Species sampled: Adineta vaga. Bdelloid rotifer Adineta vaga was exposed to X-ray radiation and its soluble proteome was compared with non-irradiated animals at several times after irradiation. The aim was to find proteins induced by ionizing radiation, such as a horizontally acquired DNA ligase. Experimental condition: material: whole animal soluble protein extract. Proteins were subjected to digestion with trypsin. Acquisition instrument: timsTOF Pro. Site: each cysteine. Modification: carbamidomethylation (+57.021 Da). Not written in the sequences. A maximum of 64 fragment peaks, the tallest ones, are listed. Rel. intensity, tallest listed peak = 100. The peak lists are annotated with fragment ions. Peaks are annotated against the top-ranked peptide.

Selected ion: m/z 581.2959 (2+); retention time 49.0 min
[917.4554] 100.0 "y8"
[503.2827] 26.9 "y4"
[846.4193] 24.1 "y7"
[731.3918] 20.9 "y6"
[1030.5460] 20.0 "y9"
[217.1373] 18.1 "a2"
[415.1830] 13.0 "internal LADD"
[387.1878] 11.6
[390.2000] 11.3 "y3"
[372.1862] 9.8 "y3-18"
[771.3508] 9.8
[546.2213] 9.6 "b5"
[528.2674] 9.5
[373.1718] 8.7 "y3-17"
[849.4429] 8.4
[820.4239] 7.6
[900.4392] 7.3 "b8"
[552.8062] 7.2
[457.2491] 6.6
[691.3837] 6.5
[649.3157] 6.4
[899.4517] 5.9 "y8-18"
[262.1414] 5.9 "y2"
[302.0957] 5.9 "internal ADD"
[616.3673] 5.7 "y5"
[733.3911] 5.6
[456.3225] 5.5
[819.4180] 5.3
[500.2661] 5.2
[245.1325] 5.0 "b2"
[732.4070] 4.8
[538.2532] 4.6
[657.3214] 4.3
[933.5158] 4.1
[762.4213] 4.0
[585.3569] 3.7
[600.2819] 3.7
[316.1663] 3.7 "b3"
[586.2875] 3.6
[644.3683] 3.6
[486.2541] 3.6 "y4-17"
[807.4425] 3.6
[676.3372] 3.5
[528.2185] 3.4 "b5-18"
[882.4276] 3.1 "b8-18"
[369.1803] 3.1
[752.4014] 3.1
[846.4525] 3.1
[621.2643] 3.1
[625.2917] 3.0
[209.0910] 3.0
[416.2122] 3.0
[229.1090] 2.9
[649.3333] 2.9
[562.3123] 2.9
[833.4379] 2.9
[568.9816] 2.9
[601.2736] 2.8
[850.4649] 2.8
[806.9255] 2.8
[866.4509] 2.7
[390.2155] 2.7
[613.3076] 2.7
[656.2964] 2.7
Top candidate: MLADDIIQDK
Chance of being right: 0.99
PTMs: none | Mass error: +2.2 ppm | Bond coverage: 8 of 9 | Precursor neutral mass: 1160.577 Da | Order not shown by the fragments: D9-K10